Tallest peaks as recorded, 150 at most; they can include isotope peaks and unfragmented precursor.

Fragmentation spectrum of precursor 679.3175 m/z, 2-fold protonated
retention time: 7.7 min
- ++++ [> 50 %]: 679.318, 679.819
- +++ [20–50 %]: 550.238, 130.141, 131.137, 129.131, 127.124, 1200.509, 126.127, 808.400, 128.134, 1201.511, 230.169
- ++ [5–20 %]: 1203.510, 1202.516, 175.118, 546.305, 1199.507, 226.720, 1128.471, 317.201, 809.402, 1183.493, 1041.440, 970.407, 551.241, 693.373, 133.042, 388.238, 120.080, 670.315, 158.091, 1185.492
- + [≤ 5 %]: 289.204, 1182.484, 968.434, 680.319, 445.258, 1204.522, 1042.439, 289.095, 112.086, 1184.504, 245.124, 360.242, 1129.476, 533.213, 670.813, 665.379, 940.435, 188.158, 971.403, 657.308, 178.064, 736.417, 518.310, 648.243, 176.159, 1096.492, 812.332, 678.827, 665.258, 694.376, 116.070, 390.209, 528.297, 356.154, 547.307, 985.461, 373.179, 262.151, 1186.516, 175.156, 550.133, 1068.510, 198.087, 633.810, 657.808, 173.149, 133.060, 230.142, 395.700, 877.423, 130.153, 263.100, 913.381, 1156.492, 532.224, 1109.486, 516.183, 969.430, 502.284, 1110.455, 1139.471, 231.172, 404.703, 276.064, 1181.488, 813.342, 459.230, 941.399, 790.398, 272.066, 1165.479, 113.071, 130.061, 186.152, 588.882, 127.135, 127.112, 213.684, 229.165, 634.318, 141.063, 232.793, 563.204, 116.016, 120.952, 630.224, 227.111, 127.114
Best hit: (tmt)-SAGTFDC(cam)QSR (99%)
Mods: a TMT 6/10/11-plex tag on the N-terminus and carbamidomethylation on C7; Calculated monoisotopic mass: 1356.6295 Da; Bond coverage: 9 of 9; Protein: L-ascorbate peroxidase 1, cytosolic (APX1, Q05431); Location: 43-52; Taxon: Arabidopsis thaliana; Neutral mass: 1356.620 Da; Termini: one end was not made by the enzyme; Order not fixed by the main ion series: none
Annotated peaks: 679.318 prec++, 679.819 prec++ isotope, 550.238 y(4), 130.141 reporter ion, 131.137 reporter ion, 129.131 reporter ion, 127.124 reporter ion, 126.127 reporter ion, 808.400 b(6), 128.134 reporter ion, 230.169 whole tag, 175.118 y(1), 546.305 b(4), 317.201 b(1), 809.402 b(6) isotope, 1041.440 y(9), 970.407 y(8), 551.241 y(4) isotope, 693.373 b(5), 133.042 immonium C(cam), 388.238 b(2), 120.080 immonium F, 670.315 prec-H2O++, 158.091 y(1)-NH3, 289.204 a(1), 968.434 b(7), 680.319 prec++ 2nd isotope, 445.258 b(3), 1042.439 y(9) isotope, 289.095 int. C(cam)Q, 112.086 immonium R-NH3, 245.124 y(2)-NH3, 360.242 a(2), 533.213 y(4)-NH3, 670.813 prec-H2O++ isotope, 665.379 a(5), 940.435 a(7), 971.403 y(8) isotope, 518.310 a(4), 648.243 y(5)-NH3, 1096.492 b(8), 812.332 y(6), 665.258 y(5), 694.376 b(5) isotope, 390.209 y(3), 528.297 b(4)-H2O, 547.307 b(4) isotope, 373.179 y(3)-NH3, 262.151 y(2), 263.100 int. FD, 913.381 y(7), 532.224 y(4)-H2O, 969.430 b(7) isotope, 231.172 whole tag isotope, 276.064 int. DC(cam), 813.342 y(6) isotope, 790.398 b(6)-H2O, 127.135 reporter ion

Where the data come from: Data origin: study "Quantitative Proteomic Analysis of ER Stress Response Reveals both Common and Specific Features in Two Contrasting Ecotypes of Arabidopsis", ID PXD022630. Species: Arabidopsis thaliana. Sample conditions: material: whole seedlings. Protease for the digest: trypsin. Note that the data were acquired on Q Exactive with HCD fragmentation.